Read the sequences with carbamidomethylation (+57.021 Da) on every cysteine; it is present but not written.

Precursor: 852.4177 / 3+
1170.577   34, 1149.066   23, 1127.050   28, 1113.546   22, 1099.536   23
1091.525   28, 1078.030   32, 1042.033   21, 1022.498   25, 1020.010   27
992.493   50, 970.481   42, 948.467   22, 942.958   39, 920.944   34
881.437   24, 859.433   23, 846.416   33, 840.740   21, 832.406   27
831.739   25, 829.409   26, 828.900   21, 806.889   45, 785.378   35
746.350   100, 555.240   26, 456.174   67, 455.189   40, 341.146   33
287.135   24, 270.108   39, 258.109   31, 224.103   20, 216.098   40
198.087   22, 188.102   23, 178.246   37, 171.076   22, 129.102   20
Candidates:
1) QSAADVVLDITPTAIYLPQMGGEK and a calcium ion in place of two protons (+37.947 Da), position not fixed by the fragments | toss-up, 40%
2) something unlisted | toss-up, 60%
Measured neutral mass: 2554.231 Da
Peak assignments: 129.10 = y1-H2O+; 188.10 = a2+; 198.09 = b2-H2O+; 216.10 = b2+; 258.11 = internal-AAD; 270.11 = b3-NH3+; 287.14 = b3+; 341.15 = b4-NH3+; 455.19 = b5-H2O+; 456.17 = b5-NH3+; 555.24 = b6-NH3+; 746.35 = y7+; 846.42 = prec-H2O+++; 859.43 = y8+; 942.96 = y17++; 992.49 = y18++; 1022.50 = y9+; 1042.03 = y19++; 1099.54 = y20++; 1170.58 = y22++

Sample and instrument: Species sampled: Prevotella intermedia ATCC 25611 = DSM 20706. The sample: strain: ATCC 25611. The proteins had been digested by trypsin. These spectra were measured on Orbitrap Fusion Lumos.